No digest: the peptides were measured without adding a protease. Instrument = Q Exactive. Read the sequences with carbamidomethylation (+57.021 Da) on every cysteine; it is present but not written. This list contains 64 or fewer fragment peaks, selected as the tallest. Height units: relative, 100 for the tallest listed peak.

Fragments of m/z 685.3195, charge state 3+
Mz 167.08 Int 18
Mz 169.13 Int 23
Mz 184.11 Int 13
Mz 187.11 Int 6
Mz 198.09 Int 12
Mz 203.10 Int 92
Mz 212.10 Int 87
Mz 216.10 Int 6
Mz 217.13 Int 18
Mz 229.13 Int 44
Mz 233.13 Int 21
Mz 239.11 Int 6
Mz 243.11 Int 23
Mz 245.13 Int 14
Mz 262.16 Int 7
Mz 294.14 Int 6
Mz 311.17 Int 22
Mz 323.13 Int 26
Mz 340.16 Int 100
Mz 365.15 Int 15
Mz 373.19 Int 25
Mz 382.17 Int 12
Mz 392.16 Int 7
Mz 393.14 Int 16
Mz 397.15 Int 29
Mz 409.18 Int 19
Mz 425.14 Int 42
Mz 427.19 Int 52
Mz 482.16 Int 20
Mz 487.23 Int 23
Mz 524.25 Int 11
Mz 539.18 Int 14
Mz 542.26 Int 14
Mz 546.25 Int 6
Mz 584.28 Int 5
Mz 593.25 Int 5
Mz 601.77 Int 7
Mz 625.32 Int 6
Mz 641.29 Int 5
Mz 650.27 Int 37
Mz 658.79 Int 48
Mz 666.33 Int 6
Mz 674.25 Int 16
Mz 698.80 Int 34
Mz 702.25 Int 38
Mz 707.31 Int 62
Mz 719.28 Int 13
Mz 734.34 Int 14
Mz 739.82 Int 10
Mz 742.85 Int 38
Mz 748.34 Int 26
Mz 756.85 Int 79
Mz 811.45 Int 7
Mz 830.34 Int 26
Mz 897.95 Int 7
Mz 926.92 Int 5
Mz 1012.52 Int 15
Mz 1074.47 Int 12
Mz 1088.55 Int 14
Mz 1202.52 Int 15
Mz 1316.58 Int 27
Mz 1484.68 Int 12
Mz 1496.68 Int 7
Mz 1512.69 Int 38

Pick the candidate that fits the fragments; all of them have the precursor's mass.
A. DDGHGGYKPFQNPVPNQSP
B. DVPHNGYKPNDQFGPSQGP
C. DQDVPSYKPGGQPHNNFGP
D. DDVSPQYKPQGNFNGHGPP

Choice A, DDGHGGYKPFQNPVPNQSP.

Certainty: 99%
Peaks accounted for:
- internal-NP-28, 184.11
- internal-QS-18, 198.09
- y2, 203.10
- internal-NP, 212.10
- internal-QS, 216.10
- internal-PF-28, 217.13
- internal-QN, 243.11
- internal-PF, 245.13
- internal-NPV, 311.17
- internal-QNP, 340.16
- internal-PFQ, 373.19
- a4, 397.15
- b4, 425.14
- y4-18, 427.19
- b5, 482.16
- internal-PFQN, 487.23
- y5-18, 524.25
- b6, 539.18
- y5, 542.26
- internal-PFQNP, 584.28
- b11-17(2+), 593.25
- b11(2+), 601.77
- b12-17(2+), 650.27
- b12(2+), 658.79
- a7, 674.25
- b13-17(2+), 698.80
- b7, 702.25
- b13(2+), 707.31
- b14-17(2+), 748.34
- b14(2+), 756.85
- b8, 830.34
- b10, 1074.47
- b11, 1202.52
- b12, 1316.58
- b14, 1512.69